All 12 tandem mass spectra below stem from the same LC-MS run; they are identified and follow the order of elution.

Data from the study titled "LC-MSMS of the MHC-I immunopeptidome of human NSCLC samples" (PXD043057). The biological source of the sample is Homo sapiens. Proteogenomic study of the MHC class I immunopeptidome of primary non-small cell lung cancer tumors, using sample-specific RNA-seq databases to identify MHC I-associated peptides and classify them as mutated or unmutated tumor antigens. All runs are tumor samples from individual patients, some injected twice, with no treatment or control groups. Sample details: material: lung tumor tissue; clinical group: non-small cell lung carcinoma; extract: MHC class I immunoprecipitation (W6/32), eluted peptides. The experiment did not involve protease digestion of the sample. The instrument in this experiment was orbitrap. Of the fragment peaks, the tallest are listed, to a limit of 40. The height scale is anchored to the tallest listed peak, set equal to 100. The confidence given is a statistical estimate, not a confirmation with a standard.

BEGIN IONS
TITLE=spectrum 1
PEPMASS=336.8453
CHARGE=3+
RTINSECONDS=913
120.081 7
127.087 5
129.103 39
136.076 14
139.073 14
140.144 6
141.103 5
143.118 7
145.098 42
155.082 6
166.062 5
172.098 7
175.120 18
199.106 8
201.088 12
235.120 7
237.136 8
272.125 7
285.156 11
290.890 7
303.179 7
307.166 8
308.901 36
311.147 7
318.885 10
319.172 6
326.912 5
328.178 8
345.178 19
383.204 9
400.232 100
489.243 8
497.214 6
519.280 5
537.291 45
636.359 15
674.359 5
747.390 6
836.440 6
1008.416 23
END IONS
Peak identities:
  145.098 a2
  155.082 b2-H2O
  175.120 y1
  201.088 internal AE
  235.120 internal HP
  237.136 internal VH
  272.125 internal AAE
  303.179 y3
  383.204 y7++
  400.232 y4
  537.291 y5
  636.359 y6
  747.390 y7-H2O
  836.440 y8
Call: TAAEVHPAGR
Certainty: confident, 99%

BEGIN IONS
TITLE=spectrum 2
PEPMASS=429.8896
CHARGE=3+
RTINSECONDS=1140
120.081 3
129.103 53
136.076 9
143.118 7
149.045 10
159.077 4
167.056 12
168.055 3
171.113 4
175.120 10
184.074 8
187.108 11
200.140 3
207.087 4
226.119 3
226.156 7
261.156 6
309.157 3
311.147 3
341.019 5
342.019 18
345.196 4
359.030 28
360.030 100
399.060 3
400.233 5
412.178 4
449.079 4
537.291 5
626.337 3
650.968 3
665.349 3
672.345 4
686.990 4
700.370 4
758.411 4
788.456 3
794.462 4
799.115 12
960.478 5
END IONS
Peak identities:
  175.120 y1
  187.108 a2
  400.233 y3
  537.291 y4
  665.349 y5
  960.478 y8
Call: DVITGHQHPQR
Certainty: probable, 90%

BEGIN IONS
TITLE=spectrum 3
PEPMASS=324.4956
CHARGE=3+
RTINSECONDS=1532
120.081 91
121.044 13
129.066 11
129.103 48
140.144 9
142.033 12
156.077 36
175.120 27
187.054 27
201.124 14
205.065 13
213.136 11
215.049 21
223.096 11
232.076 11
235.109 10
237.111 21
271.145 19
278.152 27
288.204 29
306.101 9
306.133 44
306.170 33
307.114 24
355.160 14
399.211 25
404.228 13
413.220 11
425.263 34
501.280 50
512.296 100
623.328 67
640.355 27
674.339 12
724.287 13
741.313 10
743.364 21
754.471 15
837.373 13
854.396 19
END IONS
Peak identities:
  201.124 a2
  213.136 y3++
  288.204 y2
  425.263 y3
  512.296 y4
  623.328 y5-NH3
  640.355 y5
  743.364 y6
  854.396 y7-H2O
Call: VECQSHRL
Certainty: confident, 99%

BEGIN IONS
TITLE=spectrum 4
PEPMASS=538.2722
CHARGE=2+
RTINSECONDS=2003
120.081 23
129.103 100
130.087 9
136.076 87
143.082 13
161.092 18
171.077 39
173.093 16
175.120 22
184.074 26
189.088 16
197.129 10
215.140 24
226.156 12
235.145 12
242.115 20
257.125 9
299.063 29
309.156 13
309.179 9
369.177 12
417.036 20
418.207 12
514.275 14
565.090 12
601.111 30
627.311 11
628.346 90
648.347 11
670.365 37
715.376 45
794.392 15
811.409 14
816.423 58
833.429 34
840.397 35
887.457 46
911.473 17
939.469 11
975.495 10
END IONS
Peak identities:
  161.092 a2
  171.077 b2-H2O
  175.120 y1
  189.088 b2
  242.115 b3-H2O
  418.207 y4
  628.346 y6
  715.376 b8
  816.423 y8
  887.457 y9
Call: STATSPLGGER
Certainty: confident, 99%

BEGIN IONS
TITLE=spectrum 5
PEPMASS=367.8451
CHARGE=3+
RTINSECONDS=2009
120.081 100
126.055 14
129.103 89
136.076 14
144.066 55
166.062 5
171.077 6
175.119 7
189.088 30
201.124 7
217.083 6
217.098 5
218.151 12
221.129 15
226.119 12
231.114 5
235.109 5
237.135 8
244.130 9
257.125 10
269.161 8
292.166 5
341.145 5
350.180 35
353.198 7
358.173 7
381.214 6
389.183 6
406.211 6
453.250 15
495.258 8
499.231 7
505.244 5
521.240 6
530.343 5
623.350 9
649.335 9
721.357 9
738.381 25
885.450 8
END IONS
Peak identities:
  120.081 imm F
  136.076 imm Y
  189.088 a2
  201.124 y2-NH3
  217.083 b2
  218.151 y2
  358.173 internal DKN
  381.214 y3
  406.211 internal KNY
  495.258 y4
  505.244 internal FDKN
  521.240 internal DKNY
  623.350 y5
  721.357 y6-NH3
  738.381 y6
  885.450 y7
Call: DTFDKNYKA
Certainty: confident, 99%

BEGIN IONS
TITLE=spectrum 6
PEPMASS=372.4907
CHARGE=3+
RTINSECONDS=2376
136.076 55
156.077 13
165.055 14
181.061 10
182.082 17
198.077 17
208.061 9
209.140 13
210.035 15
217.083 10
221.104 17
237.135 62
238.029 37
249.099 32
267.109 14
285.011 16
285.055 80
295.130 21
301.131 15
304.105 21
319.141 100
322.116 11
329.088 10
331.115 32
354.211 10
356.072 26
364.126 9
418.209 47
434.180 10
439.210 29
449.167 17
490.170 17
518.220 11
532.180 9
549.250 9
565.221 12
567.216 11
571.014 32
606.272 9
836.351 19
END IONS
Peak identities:
  136.076 imm Y
  182.082 y1
  217.083 a2
  301.131 y2-H2O
  319.141 y2
  364.126 b3-H2O
  418.209 y3
  549.250 y4
  567.216 b5
  606.272 y5
Call: DEHQGMVHY
Certainty: confident, 99%

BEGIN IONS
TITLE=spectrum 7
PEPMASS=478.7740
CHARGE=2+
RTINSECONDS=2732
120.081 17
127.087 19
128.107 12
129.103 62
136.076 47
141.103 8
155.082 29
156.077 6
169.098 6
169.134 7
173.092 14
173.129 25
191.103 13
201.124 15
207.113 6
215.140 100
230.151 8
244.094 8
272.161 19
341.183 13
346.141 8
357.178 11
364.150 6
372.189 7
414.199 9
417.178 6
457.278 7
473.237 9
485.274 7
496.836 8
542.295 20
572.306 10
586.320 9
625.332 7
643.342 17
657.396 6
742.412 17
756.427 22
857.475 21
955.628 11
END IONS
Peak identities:
  173.129 a2
  201.124 b2
  215.140 y2
  272.161 y3
  357.178 internal QDL
  372.189 internal KQD
  414.199 internal QDLG
  457.278 b4
  473.237 internal TKQD
  485.274 internal KQDL
  572.306 b5
  742.412 b7
  756.427 y7
  857.475 y8
Call: VTKQDLGPV
Certainty: confident, 99%

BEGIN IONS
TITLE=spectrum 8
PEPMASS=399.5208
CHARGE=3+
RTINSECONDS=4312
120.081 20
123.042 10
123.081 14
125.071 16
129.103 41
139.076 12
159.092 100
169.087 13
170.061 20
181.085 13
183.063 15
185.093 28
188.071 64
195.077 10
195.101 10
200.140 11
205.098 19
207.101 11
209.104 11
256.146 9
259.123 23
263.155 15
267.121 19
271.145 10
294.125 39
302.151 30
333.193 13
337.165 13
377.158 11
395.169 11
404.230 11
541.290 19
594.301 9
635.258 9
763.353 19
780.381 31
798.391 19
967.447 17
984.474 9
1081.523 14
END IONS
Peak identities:
  159.092 imm W
  185.093 a2
  195.077 b2-H2O
  205.098 y1
  333.193 y2
  337.165 internal QHA
  377.158 internal EQH-H2O
  395.169 internal EQH
  404.230 y3
  541.290 y4
  780.381 y6-H2O
  798.391 y6
  967.447 y7-NH3
  984.474 y7
  1081.523 y8
Call: DPWEQHAKW
Certainty: confident, 99%

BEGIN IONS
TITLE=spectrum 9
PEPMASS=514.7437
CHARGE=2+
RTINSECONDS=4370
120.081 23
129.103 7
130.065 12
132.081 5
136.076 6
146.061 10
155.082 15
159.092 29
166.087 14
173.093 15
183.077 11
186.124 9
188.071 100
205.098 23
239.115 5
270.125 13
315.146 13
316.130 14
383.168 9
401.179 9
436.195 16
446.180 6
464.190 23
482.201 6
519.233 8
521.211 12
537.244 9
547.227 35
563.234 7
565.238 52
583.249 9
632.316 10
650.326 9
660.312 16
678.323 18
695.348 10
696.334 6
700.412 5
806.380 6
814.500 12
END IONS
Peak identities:
  159.092 imm W
  173.093 a2
  183.077 b2-H2O
  205.098 y1
  315.146 y2-H2O
  316.130 y2-NH3
  383.168 internal GSHT
  464.190 b5-H2O
  482.201 b5
  565.238 b6-H2O
  583.249 b6
  678.323 b7-H2O
  696.334 b7
  806.380 b8-H2O
Call: EAGSHTLQW
Certainty: confident, 99%

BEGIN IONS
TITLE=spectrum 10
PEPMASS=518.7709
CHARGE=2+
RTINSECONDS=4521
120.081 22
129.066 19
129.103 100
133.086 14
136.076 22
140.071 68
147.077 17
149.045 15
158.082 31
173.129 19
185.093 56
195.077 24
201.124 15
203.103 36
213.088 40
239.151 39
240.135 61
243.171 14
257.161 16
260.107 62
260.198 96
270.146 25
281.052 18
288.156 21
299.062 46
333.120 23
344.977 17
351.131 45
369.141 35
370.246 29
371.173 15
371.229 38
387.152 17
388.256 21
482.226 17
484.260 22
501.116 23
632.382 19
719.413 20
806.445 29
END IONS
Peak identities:
  203.103 a2
  213.088 b2-H2O
  243.171 y2-NH3
  260.198 y2
  270.146 internal SSI-H2O
  288.156 internal SSI
  370.246 y3-H2O
  371.229 y3-NH3
  387.152 b4-H2O
  388.256 y3
  632.382 y5
  719.413 y6
  806.445 y7
Call: ETSSIMQKL
Certainty: confident, 99%

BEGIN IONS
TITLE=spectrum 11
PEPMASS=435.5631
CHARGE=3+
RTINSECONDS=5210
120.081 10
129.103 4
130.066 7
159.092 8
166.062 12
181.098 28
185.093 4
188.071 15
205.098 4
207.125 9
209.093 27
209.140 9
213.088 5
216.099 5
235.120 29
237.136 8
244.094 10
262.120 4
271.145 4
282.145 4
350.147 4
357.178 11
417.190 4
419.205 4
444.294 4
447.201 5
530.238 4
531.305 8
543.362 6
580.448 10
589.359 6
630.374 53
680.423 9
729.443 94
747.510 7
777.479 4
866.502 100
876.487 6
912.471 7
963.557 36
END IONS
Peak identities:
  159.092 imm W
  185.093 internal PD-CO
  205.098 y1
  207.125 internal PH-CO
  209.093 b2-H2O
  209.140 internal HV-CO
  213.088 internal PD
  235.120 internal PH
  237.136 internal HV
  262.120 y2
  350.147 internal DPH
  447.201 internal PDPH
  531.305 y4
  589.359 internal PHVVR
  630.374 y5
  729.443 y6
  866.502 y7
  912.471 b8-H2O
  963.557 y8
Call: EPDPHVVRIGW
Certainty: confident, 99%

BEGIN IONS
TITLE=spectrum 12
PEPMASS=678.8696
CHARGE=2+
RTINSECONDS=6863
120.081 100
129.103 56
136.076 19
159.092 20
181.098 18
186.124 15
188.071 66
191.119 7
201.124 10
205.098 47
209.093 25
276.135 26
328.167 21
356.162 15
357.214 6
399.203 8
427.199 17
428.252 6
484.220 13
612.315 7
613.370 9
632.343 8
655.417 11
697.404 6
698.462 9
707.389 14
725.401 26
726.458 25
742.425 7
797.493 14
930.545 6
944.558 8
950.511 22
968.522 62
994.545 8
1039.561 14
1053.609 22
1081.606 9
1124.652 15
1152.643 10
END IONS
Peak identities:
  120.081 imm F
  159.092 imm W
  181.098 a2
  186.124 internal GK
  205.098 y1
  209.093 b2
  276.135 y2
  328.167 a3
  356.162 b3
  357.214 internal IKD
  399.203 a4
  427.199 b4
  428.252 internal KDIA
  484.220 b5
  612.315 b6
  632.343 y5
  697.404 a7
  707.389 b7-H2O
  725.401 b7
  930.545 y8
  950.511 b9-H2O
  968.522 b9
  1053.609 a10
  1081.606 b10
  1124.652 a11
  1152.643 b11
Call: (pyro)-QPFAGKIKDIAW
Certainty: confident, 99%